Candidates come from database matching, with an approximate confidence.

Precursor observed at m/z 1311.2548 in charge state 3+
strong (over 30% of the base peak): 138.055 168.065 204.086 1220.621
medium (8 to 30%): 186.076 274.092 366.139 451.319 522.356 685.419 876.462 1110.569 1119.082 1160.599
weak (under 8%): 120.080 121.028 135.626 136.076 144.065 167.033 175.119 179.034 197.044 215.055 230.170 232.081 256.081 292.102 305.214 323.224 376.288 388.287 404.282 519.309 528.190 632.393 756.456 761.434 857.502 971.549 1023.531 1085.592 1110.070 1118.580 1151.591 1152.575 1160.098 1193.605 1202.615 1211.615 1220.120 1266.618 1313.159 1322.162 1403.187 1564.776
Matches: {"(tmtpro)-VDLEDFENNTAYAK(tmtpro) carrying about 1695 Da of N-glycan of unsettled composition": "90%"}
Labelled peaks: [(138.055, "HexNAc fragment oxonium"), (204.086, "HexNAc oxonium"), (168.065, "HexNAc-2H2O oxonium"), (1220.621, "Y1²⁺"), (366.139, "HexHexNAc oxonium"), (274.092, "NeuAc-H2O oxonium"), (186.076, "HexNAc-H2O oxonium"), (1119.082, "Y0²⁺"), (451.319, "y1"), (876.462, "b5"), (522.356, "y2"), (685.419, "y3"), (292.102, "NeuAc oxonium"), (519.309, "b2"), (144.065, "HexNAc fragment oxonium"), (756.456, "y4"), (404.282, "b1"), (761.434, "b4"), (1322.162, "Y2²⁺"), (1152.575, "b7"), (857.502, "y5"), (1023.531, "b6"), (971.549, "y6"), (632.393, "b3"), (305.214, "tag ion"), (528.190, "Hex2HexNAc oxonium"), (1403.187, "Y3²⁺"), (1266.618, "b8"), (1085.592, "y7"), (376.288, "a1"), (136.076, "immonium Y"), (120.080, "immonium F")]

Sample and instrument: Sample: Homo sapiens. The digesting enzyme was trypsin. Peptides were fragmented with HCD and the spectra were recorded on Orbitrap Exploris 480.